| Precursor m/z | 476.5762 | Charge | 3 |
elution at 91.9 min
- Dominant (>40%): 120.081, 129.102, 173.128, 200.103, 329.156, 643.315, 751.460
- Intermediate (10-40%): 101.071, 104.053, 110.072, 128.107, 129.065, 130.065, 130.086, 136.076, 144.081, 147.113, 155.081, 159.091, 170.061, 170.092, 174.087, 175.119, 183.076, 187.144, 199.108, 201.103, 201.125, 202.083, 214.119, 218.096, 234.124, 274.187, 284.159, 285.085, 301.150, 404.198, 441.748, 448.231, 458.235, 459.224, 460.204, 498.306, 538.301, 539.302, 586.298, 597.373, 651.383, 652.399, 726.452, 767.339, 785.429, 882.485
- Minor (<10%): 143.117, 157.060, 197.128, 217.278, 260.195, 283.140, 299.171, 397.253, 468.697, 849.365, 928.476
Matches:
#1 NSVNMPGMVTHIK, confident
Modifications: none
Calculated monoisotopic mass: 1426.7061 Da
Precursor error: +0.5 ppm
Matched intensity: 25%
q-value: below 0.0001
Protein match: Triple functional domain protein (TRIO, O75962)
Protein positions: 1091-1103
Observed mass: 1426.707 Da
Order not fixed by the main ion series: N1-S2, N4-M5, G7-M8
Assigned peaks:
- 104.053: Imm-M
- 110.072: Imm-H
- 129.102: y1-H2O+
- 130.086: y1-NH3+
- 147.113: y1+
- 174.087: a2+
- 202.083: b2+
- 260.195: y2+
- 283.140: b3-H2O+
- 301.150: b3+
- 397.253: y3+
- 441.748: y8++
- 498.306: y4+
- 597.373: y5+
- 785.429: y7+
- 882.485: y8+

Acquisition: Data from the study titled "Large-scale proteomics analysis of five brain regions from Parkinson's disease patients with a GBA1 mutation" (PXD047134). Material from Homo sapiens was analysed. Sample conditions: material: brain tissue; clinical group: control. The enzyme used for digestion was trypsin. Spectra from Q Exactive HF, fragmentation method HCD.